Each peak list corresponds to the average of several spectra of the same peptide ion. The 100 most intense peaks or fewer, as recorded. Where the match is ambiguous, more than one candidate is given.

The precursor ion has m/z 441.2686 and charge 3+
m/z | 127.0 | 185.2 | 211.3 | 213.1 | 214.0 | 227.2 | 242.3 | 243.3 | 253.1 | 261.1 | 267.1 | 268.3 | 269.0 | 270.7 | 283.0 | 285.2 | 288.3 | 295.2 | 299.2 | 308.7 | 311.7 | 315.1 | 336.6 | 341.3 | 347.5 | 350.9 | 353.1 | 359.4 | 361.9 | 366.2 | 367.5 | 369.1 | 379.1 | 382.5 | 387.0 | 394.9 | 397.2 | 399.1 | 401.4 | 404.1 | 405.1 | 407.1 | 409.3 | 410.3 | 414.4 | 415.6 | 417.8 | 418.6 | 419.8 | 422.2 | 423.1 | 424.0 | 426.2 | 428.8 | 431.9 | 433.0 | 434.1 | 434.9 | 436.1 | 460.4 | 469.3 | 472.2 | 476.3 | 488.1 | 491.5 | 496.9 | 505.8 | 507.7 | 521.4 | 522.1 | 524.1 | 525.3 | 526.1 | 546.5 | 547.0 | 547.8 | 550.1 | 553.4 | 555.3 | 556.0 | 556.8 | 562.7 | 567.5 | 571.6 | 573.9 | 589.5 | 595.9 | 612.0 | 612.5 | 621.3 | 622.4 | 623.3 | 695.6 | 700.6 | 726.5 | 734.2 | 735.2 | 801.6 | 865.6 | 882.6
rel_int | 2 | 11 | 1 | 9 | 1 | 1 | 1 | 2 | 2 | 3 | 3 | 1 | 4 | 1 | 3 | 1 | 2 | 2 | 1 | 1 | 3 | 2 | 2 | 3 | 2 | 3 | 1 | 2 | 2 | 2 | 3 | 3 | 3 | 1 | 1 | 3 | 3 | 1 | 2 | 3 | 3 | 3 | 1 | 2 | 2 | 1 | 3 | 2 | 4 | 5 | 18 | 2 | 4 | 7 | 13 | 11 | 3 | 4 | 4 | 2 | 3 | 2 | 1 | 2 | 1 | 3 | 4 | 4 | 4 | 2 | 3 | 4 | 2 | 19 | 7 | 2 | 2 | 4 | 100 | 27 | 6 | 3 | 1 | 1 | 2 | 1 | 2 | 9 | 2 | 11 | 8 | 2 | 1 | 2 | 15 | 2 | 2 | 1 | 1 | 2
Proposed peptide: VIVKFLTVM(+15.99)QK
Confidence in the match: high
Modifications: oxidation on M9; Molecular formula: C62H108N14O15S; Calculated mass: 1320.7839 Da; Order not shown by the fragments: K4-L6, M9-K11
Fragment matches: 422.2 y3; 521.4 y4; 311.7 y5 2+; 505.8 y8 2+; 555.3 y9 2+; 612.0 y10 2+; 213.1 b2; 350.9 b6 2+; 401.4 b7 2+; 546.5 y9-H2O 2+; 185.2 a2

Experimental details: Source species: Schizosaccharomyces pombe. Acquired with CID fragmentation. Fragment masses are of low resolution, good to about 0.5 m/z.